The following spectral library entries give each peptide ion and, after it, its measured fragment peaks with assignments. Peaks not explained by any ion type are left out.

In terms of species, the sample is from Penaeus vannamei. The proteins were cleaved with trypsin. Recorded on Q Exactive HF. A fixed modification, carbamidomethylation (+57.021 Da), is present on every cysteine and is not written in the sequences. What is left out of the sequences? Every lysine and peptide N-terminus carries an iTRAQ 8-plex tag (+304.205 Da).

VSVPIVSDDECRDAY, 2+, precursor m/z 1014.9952
183.149 91 int PI-CO
211.143 110 int PI
376.279 138 a1
404.273 999 b1
463.312 67 a2
473.295 505 b2-H2O
491.306 654 b2
562.378 222 a3
572.363 396 b3-H2O
590.375 321 b3
684.274 224 y5
813.314 331 y6
928.343 265 y7
1130.411 112 y9
1229.466 95 y10
1439.607 705 y12
1538.688 94 y13
1625.713 313 y14
How sure: high, 99%

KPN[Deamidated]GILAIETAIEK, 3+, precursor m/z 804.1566
369.258 633 b1^2
451.316 699 y1
475.299 999 b3^2
503.810 172 b4^2
560.352 258 b5^2
580.360 360 y2
616.892 480 b6^2
652.412 901 b7^2
693.445 354 y3
708.954 228 b8^2
737.511 607 b1
764.486 224 y4
773.480 243 b9^2
814.997 172 b10-H2O^2
865.534 259 y5
994.573 234 y6
How sure: high, 98%